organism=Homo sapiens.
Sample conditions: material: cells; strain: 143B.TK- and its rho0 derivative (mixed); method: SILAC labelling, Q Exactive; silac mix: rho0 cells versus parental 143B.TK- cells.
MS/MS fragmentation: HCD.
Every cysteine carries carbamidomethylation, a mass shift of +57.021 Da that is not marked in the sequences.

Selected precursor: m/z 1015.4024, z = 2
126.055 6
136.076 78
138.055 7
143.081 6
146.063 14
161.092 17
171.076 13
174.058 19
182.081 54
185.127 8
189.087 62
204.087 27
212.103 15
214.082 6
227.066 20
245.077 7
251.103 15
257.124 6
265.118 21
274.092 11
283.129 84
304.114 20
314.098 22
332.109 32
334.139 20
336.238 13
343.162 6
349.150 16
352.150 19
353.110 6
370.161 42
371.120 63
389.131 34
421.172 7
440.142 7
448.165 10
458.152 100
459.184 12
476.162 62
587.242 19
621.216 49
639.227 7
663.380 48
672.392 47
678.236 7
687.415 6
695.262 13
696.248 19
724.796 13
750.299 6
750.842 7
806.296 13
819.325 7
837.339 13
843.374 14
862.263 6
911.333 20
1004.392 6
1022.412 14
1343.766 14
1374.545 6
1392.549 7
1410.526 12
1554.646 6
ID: (ac)-SDSGSYGQSGGEQQSYSTY
How sure: high
Other possibilities: none
Mods: acetylation on the N-terminus | Chemical formula: C83H116N22O38 | Theoretical neutral mass: 2028.7821 Da | Error: +4.0 ppm | Explained intensity: 67% | Protein: TATA-binding protein-associated factor 2N (TAF15, Q92804) | Location: 2-20 | Species: Homo sapiens
Marked peaks: immonium Y (136.076) | internal-ST-CO (161.092) | internal-ST-H2O (171.076) | y1+ (182.081) | internal-ST (189.087) | b2-H2O+ (227.066) | b2+ (245.077) | internal-SY (251.103) | internal-QQ (257.124) | y2-H2O+ (265.118) | y2+ (283.129) | a3+ (304.114) | b3-H2O+ (314.098) | b3+ (332.109) | internal-YGQ (349.150) | y3-H2O+ (352.150) | y3+ (370.161) | b4-H2O+ (371.120) | b4+ (389.131) | a5+ (448.165) | b5-H2O+ (458.152) | b5+ (476.162) | b6-H2O+ (621.216) | b6+ (639.227) | b7-H2O+ (678.236) | b7+ (696.248) | b8-H2O+ (806.296) | b9+ (911.333) | y13-NH3+ (1374.545) | y14+ (1554.646)